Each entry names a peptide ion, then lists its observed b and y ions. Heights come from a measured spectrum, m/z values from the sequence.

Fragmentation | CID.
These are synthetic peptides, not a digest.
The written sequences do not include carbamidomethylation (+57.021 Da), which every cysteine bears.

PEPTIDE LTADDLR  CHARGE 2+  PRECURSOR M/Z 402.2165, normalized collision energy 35
	175.12 2% (y1)
	215.14 51% (b2)
	286.18 1% (b3)
	288.20 41% (y2)
	295.15 2% (y5++)
	401.20 1% (b4)
	403.23 1% (y3)
	516.23 17% (b5)
	518.26 15% (y4)
	589.29 100% (y5)
	629.31 1% (b6)
	690.34 19% (y6)

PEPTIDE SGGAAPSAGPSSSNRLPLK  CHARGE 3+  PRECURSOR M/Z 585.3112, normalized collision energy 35
	179.13 1% (y3++)
	202.08 2% (b3)
	273.12 4% (b4)
	344.16 12% (b5)
	357.25 1% (y3)
	370.74 1% (y6++)
	414.26 1% (y7++)
	441.21 1% (b6)
	457.77 1% (y8++)
	470.33 1% (y4)
	501.29 1% (y9++)
	528.24 1% (b7)
	549.82 1% (y10++)
	578.33 2% (y11++)
	599.28 1% (b8)
	642.80 1% (b15++)
	656.30 1% (b9)
	657.36 1% (y13++)
	699.34 1% (b16++)
	705.89 100% (y14++)
	740.48 1% (y6)
	741.41 33% (y15++)
	747.87 1% (b17++)
	753.35 1% (b10)
	776.93 5% (y16++)
	804.41 1% (b18++)
	805.44 11% (y17++)
	827.51 1% (y7)
	833.95 1% (y18++)
	840.38 1% (b11)
	914.54 1% (y8)
	927.42 1% (b12)
	1001.57 1% (y9)
	1014.45 1% (b13)

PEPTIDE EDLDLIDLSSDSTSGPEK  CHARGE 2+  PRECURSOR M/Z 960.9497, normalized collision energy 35
	358.16 2% (b3)
	373.21 2% (y3)
	430.23 7% (y4)
	454.20 1% (y9++)
	473.19 5% (b4)
	517.26 11% (y5)
	554.26 1% (y11++)
	586.27 17% (b5)
	618.31 7% (y6)
	668.32 1% (y13++)
	699.36 28% (b6)
	705.34 12% (y7)
	782.37 2% (y15++)
	814.38 22% (b7)
	820.37 17% (y8)
	838.91 6% (y16++)
	896.43 6% (y17++)
	907.40 44% (y9)
	927.47 29% (b8)
	994.43 77% (y10)
	1014.50 14% (b9)
	1101.53 4% (b10)
	1107.52 27% (y11)
	1216.56 7% (b11)
	1222.54 100% (y12)
	1303.59 4% (b12)
	1335.63 31% (y13)
	1404.64 24% (b13)
	1448.71 7% (y14)
	1491.67 4% (b14)
	1548.69 2% (b15)
	1563.74 3% (y15)
	1645.74 1% (b16)
	1676.82 1% (y16)
	1774.79 4% (b17)
	1791.85 1% (y17)

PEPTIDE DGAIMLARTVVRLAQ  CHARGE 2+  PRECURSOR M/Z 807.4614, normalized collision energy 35
	244.09 1% (b3)
	331.20 1% (y3)
	357.18 1% (b4)
	465.25 1% (b9++)
	471.80 1% (y8++)
	487.30 2% (y4)
	488.22 1% (b5)
	507.31 1% (y9++)
	514.78 1% (b10++)
	563.86 1% (y10++)
	564.32 1% (b11++)
	586.37 2% (y5)
	601.30 1% (b6)
	629.38 1% (y11++)
	642.37 7% (b12++)
	672.34 1% (b7)
	685.44 2% (y6)
	685.92 5% (y12++)
	698.91 2% (b13++)
	721.44 1% (y13++)
	734.43 10% (b14++)
	749.95 100% (y14++)
	786.48 5% (y7)
	828.44 1% (b8)
	929.49 1% (b9)
	942.58 1% (y8)
	1013.62 1% (y9)
	1028.56 2% (b10)
	1126.71 1% (y10)
	1127.62 2% (b11)
	1257.75 1% (y11)
	1283.73 1% (b12)
	1370.83 1% (y12)
	1467.85 1% (b14)

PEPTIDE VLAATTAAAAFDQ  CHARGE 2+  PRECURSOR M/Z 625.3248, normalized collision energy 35
	213.16 3% (b2)
	262.10 14% (y2)
	284.20 8% (b3)
	355.23 7% (b4)
	409.17 51% (y3)
	456.28 17% (b5)
	480.21 57% (y4)
	551.25 47% (y5)
	557.33 13% (b6)
	628.37 1% (b7)
	693.32 11% (y7)
	699.40 52% (b8)
	770.44 78% (b9)
	794.37 16% (y8)
	841.48 100% (b10)
	895.42 11% (y9)
	966.45 10% (y10)
	988.55 51% (b11)
	1037.49 1% (y11)
	1103.57 35% (b12)

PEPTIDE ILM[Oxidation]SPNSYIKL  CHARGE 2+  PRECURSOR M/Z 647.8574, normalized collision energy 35
	227.18 11% (b2)
	260.20 57% (y2)
	312.19 1% (y5++)
	369.21 1% (y6++)
	373.28 10% (y3)
	374.21 17% (b3)
	417.74 1% (y7++)
	461.24 8% (b4)
	461.26 8% (y8++)
	534.77 67% (y9++)
	536.34 8% (y4)
	558.30 1% (b5)
	582.31 17% (b10++)
	591.32 39% (y10++)
	623.38 10% (y5)
	672.34 5% (b6)
	737.42 3% (y6)
	759.37 4% (b7)
	834.47 35% (y7)
	921.50 84% (y8)
	922.43 39% (b8)
	1035.52 100% (b9)
	1068.54 62% (y9)
	1163.61 3% (b10)
	1181.62 2% (y10)

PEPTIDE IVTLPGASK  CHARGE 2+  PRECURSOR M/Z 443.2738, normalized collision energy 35
	147.11 1% (y1)
	213.16 30% (b2)
	230.13 1% (y5++)
	234.14 1% (y2)
	305.18 1% (y3)
	314.21 3% (b3)
	337.20 1% (y7++)
	362.20 1% (y4)
	386.73 1% (y8++)
	427.29 4% (b4)
	459.26 11% (y5)
	524.34 1% (b5)
	572.34 5% (y6)
	581.37 1% (b6)
	652.40 1% (b7)
	673.39 100% (y7)
	739.43 1% (b8)
	772.46 2% (y8)

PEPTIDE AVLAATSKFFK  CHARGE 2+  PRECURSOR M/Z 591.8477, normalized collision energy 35
	171.11 2% (b2)
	284.20 12% (b3)
	294.18 4% (y2)
	355.23 7% (b4)
	379.22 1% (y6++)
	414.73 6% (y7++)
	426.27 5% (b5)
	441.25 12% (y3)
	445.26 1% (b9++)
	450.25 17% (y8++)
	506.79 100% (y9++)
	518.79 1% (b10++)
	527.32 3% (b6)
	556.33 7% (y10++)
	569.34 11% (y4)
	614.35 1% (b7)
	656.38 12% (y5)
	742.45 3% (b8)
	757.42 32% (y6)
	828.46 45% (y7)
	889.51 8% (b9)
	899.50 39% (y8)
	1012.58 23% (y9)
	1036.58 12% (b10)
	1111.65 1% (y10)

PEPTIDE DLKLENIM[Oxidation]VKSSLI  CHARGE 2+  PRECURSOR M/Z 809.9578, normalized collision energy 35
	229.12 1% (b2)
	245.19 2% (y2)
	332.22 1% (y3)
	357.21 5% (b3)
	397.23 1% (y7++)
	419.25 3% (y4)
	470.30 14% (b4)
	487.25 2% (b8++)
	547.34 28% (y5)
	575.31 2% (y10++)
	599.34 19% (b5)
	644.35 12% (b11++)
	646.41 17% (y6)
	687.87 21% (b12++)
	695.90 32% (y12++)
	713.38 14% (b6)
	744.41 73% (b13++)
	752.44 100% (y13++)
	793.45 31% (y7)
	826.47 17% (b7)
	906.53 19% (y8)
	973.50 13% (b8)
	1020.58 29% (y9)
	1072.57 27% (b9)
	1149.62 26% (y10)
	1200.67 13% (b10)
	1262.70 20% (y11)
	1287.70 1% (b11)
	1374.73 2% (b12)
	1390.80 2% (y12)
	1487.81 1% (b13)

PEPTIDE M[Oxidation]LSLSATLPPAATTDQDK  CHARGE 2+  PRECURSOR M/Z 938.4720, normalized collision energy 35
	261.13 1% (b2)
	348.16 1% (b3)
	390.20 1% (y3)
	461.24 1% (b4)
	473.73 1% (y9++)
	505.23 1% (y4)
	522.25 1% (y10++)
	548.27 1% (b5)
	606.27 1% (y5)
	619.31 1% (b6)
	629.32 1% (y12++)
	707.32 3% (y6)
	708.35 1% (y14++)
	720.36 2% (b7)
	778.36 2% (y7)
	808.41 1% (y16++)
	833.44 15% (b8)
	849.39 1% (y8)
	864.95 1% (y17++)
	946.45 2% (y9)
	1043.50 100% (y10)
	1098.59 1% (b11)
	1156.58 7% (y11)
	1169.62 1% (b12)
	1257.63 6% (y12)
	1270.67 1% (b13)
	1328.67 3% (y13)
	1371.72 1% (b14)
	1415.70 3% (y14)
	1486.75 1% (b15)
	1528.79 1% (y15)
	1614.80 1% (b16)
	1615.82 1% (y16)
	1729.83 1% (b17)

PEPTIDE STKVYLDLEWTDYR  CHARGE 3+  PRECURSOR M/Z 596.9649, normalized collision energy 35
	175.12 1% (y1)
	189.09 1% (b2)
	227.11 1% (y3++)
	277.63 2% (y4++)
	290.16 1% (b5++)
	317.18 7% (b3)
	338.18 21% (y2)
	346.70 1% (b6++)
	370.67 34% (y5++)
	404.22 4% (b7++)
	416.25 2% (b4)
	435.19 6% (y6++)
	453.21 28% (y3)
	460.76 11% (b8++)
	491.74 7% (y7++)
	525.28 29% (b9++)
	549.25 3% (y8++)
	554.26 60% (y4)
	579.31 100% (b5)
	618.32 27% (b10++)
	668.84 23% (b11++)
	687.32 1% (y10++)
	692.40 9% (b6)
	726.36 9% (b12++)
	736.86 2% (y11++)
	740.34 59% (y5)
	807.42 18% (b7)
	851.43 6% (y13++)
	869.38 13% (y6)
	920.51 14% (b8)
	982.46 1% (y7)
	1049.55 27% (b9)
	1097.49 1% (y8)
	1235.63 1% (b10)

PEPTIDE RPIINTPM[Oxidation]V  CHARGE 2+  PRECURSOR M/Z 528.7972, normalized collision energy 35
	254.16 5% (b2)
	265.12 5% (y2)
	348.21 1% (b6++)
	362.17 77% (y3)
	367.25 11% (b3)
	396.74 6% (b7++)
	463.22 16% (y4)
	470.26 100% (b8++)
	480.33 27% (b4)
	577.27 6% (y5)
	594.37 21% (b5)
	690.35 5% (y6)
	695.42 100% (b6)
	792.47 1% (b7)
	803.43 3% (y7)
	900.49 1% (y8)
	939.51 8% (b8)

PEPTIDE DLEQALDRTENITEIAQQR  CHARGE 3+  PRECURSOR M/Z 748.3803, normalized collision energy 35
	229.12 1% (b2)
	303.18 18% (y2)
	308.18 1% (y5++)
	358.16 2% (b3)
	372.70 1% (y6++)
	423.23 8% (y7++)
	431.24 73% (y3)
	471.24 3% (b8++)
	479.77 3% (y8++)
	486.22 5% (b4)
	502.27 98% (y4)
	521.76 4% (b9++)
	536.79 6% (y9++)
	557.26 7% (b5)
	586.28 10% (b10++)
	601.31 3% (y10++)
	615.36 74% (y5)
	643.30 35% (b11++)
	651.84 1% (y11++)
	670.34 8% (b6)
	699.85 82% (b12++)
	729.89 12% (y12++)
	744.40 3% (y6)
	750.37 1% (b13++)
	785.37 5% (b7)
	787.40 13% (y13++)
	843.94 20% (y14++)
	845.45 100% (y7)
	879.46 11% (y15++)
	941.47 8% (b8)
	943.49 13% (y16++)
	958.53 7% (y8)
	1042.52 6% (b9)
	1072.57 10% (y9)
	1171.56 13% (b10)
	1201.62 2% (y10)
	1285.60 9% (b11)
	1302.66 1% (y11)
	1398.69 16% (b12)
	1499.73 3% (b13)
	1628.78 2% (b14)
	1741.86 1% (b15)
	1812.90 1% (b16)

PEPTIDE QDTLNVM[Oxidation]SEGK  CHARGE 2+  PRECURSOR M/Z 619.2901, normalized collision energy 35
	204.13 10% (y2)
	244.09 8% (b2)
	284.13 2% (y5++)
	333.18 5% (y3)
	345.14 6% (b3)
	390.68 3% (y7++)
	420.21 29% (y4)
	447.22 8% (y8++)
	458.22 4% (b4)
	497.75 15% (y9++)
	555.26 64% (y10++)
	567.24 83% (y5)
	572.27 4% (b5)
	666.31 56% (y6)
	671.34 3% (b6)
	780.36 100% (y7)
	818.37 4% (b7)
	893.44 18% (y8)
	905.40 2% (b8)
	994.49 31% (y9)
	1034.45 6% (b9)
	1091.47 3% (b10)
	1109.51 5% (y10)